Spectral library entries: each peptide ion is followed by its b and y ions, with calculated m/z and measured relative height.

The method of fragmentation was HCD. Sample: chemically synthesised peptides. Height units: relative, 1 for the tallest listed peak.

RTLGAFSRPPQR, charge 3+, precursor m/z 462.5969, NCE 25
175.119/0.419 [y1]
186.124/0.022 [b3^2]
249.145/0.151 [y4^2]
323.687/0.030 [b6^2]
400.230/0.030 [y3]
428.262/0.059 [b4]
445.254/1.000 [b8^2]
497.283/0.706 [y4]
499.299/0.322 [b5]
508.275/0.035 [y9^2]
542.307/0.026 [b10^2]
564.817/0.075 [y10^2]
606.336/0.682 [b11^2]
615.341/0.575 [y11^2]
646.367/0.164 [b6]
733.399/0.064 [b7]

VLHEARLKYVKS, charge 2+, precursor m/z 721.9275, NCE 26
234.145/0.175 [y2]
333.213/0.069 [y3]
350.219/0.065 [b3]
479.261/0.029 [b4]
496.277/0.071 [y4]
555.825/0.094 [b9^2]
605.359/0.277 [b10^2]
615.851/0.267 [y10^2]
669.406/1.000 [b11^2]
672.393/0.051 [y11^2]
947.578/0.124 [b8]
964.594/0.056 [y8]
1093.636/0.048 [y9]
1110.642/0.089 [b9]
1209.710/0.211 [b10]

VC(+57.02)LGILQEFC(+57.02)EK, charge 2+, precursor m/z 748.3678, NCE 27
147.113/0.089 [y1]
260.106/1.000 [b2]
276.155/0.031 [y2]
373.190/0.199 [b3]
430.212/0.276 [b4]
436.186/0.137 [y3]
543.296/0.199 [b5]
583.254/0.215 [y4]
618.818/0.108 [y10^2]
656.380/0.089 [b6]
698.834/0.134 [y11^2]
712.297/0.256 [y5]
840.356/0.420 [y6]
913.481/0.128 [b8]
953.440/0.949 [y7]
1060.550/0.101 [b9]
1066.524/0.198 [y8]
1123.545/0.882 [y9]
1236.629/0.804 [y10]

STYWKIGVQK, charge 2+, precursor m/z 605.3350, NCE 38
147.113/0.465 [y1]
189.087/0.435 [b2]
275.171/0.335 [y2]
352.150/0.181 [b3]
374.240/0.139 [y3]
429.763/0.064 [y7^2]
431.261/0.877 [y4]
511.295/0.084 [y8^2]
538.230/0.136 [b4]
544.345/0.973 [y5]
561.819/0.018 [y9^2]
672.440/1.000 [y6]
779.409/0.088 [b6]
836.430/0.146 [b7]
858.520/0.642 [y7]
935.499/0.035 [b8]
1021.583/0.194 [y8]